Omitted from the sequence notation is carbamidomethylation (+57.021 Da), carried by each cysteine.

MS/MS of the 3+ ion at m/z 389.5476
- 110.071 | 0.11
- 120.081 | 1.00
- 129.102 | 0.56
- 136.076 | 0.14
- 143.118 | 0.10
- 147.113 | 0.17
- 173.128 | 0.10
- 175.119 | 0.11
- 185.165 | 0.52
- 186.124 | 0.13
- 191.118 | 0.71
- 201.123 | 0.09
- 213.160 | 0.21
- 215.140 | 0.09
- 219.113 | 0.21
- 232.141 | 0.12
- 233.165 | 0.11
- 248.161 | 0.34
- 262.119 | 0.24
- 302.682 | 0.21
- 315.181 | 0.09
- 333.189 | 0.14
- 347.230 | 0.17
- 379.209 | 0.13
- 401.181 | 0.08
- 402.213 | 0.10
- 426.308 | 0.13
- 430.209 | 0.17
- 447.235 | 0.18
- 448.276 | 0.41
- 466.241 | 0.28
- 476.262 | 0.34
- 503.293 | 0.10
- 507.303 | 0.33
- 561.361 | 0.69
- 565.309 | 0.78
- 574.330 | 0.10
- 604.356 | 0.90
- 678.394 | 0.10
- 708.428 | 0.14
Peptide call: unidentified

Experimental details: Protease for the digest: trypsin. Acquisition: HCD on Orbitrap Exploris 480.